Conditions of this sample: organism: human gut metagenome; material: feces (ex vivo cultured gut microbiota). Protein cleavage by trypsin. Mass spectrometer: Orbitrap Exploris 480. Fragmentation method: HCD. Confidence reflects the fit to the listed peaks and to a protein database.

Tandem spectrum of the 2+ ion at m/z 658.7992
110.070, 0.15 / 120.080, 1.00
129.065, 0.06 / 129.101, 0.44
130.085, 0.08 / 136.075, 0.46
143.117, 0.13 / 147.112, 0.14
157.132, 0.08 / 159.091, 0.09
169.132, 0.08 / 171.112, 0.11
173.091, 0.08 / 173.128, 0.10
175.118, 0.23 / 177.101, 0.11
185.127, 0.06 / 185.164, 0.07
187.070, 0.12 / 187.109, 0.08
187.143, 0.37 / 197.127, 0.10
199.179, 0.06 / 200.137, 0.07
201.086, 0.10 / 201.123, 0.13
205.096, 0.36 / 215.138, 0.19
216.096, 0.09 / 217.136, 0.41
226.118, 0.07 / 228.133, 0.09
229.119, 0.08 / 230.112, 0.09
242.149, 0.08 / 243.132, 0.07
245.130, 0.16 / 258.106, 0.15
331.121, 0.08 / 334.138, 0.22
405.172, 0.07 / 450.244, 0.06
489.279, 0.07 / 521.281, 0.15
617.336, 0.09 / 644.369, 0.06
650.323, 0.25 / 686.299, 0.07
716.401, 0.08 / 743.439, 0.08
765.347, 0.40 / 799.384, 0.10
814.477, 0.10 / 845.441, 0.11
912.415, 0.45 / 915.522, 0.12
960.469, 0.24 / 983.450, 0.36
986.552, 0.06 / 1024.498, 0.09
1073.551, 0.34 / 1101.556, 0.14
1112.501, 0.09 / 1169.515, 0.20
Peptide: FGEAFDEAQFR [99%]
Elemental formula: C60H81N15O19; Monoisotopic mass: 1315.5833 Da; Error: +0.4 ppm; Matched intensity: 39%; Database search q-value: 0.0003
Peak identities: 120.080 = imm(F) | 175.118 = y(1) | 177.101 = a(2) | 205.096 = b(2) | 258.106 = int(GEA) | 334.138 = b(3) | 405.172 = b(4) | 450.244 = y(3) | 521.281 = y(4) | 650.323 = y(5) | 765.347 = y(6) | 912.415 = y(7) | 983.450 = y(8) | 1112.501 = y(9) | 1169.515 = y(10)